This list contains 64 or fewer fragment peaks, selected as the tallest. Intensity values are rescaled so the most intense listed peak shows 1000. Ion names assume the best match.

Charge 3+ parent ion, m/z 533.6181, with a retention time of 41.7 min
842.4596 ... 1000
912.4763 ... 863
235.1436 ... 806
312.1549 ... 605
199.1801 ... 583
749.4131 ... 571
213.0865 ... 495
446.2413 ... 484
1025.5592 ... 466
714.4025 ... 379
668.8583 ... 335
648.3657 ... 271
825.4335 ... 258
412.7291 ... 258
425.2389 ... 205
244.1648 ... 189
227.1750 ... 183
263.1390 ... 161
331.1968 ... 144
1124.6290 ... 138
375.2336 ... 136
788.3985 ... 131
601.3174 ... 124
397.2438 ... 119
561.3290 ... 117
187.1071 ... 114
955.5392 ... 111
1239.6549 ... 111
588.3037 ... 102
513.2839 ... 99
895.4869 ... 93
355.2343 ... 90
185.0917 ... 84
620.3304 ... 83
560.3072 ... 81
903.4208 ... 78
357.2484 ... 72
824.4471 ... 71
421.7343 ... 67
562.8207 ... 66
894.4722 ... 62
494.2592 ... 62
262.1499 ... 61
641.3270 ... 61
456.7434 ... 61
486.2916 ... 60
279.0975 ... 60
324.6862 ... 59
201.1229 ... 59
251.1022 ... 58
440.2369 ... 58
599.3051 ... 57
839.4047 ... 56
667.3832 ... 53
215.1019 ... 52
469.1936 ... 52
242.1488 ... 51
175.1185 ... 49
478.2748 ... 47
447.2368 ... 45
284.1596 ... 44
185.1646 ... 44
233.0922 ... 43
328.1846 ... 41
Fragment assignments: 175.12: y1+, 262.15: y2+, 375.23: y3+, 561.33: y4+, 648.37: y5+, 324.69: y5++, 749.41: y6+, 912.48: y7+, 456.74: y7++, 1025.56: y8+, 513.28: y8++, 1124.63: y9+, 562.82: y9++, 1239.65: y10+, 620.33: y10++, 668.86: y11++, 446.24: y11+++, 263.14: b2+, 894.47: y7-H2O+, 235.14: a2+, 312.15: internal PDV, 328.18: internal DVL, 425.24: internal PDVL, 588.30: internal PDVLY
Call: VYPDVLYTSK(cm)LSR (0.75)

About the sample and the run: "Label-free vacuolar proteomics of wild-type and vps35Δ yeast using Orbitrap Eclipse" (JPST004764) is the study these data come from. Species sampled: Saccharomyces cerevisiae. Experimental condition: strain: BY4741; material: isolated vacuoles; genotype: vps35 deletion; time: stationary phase. Proteins were subjected to digestion with trypsin. The fragmentation method was HCD, and the measurements were made on Orbitrap Eclipse.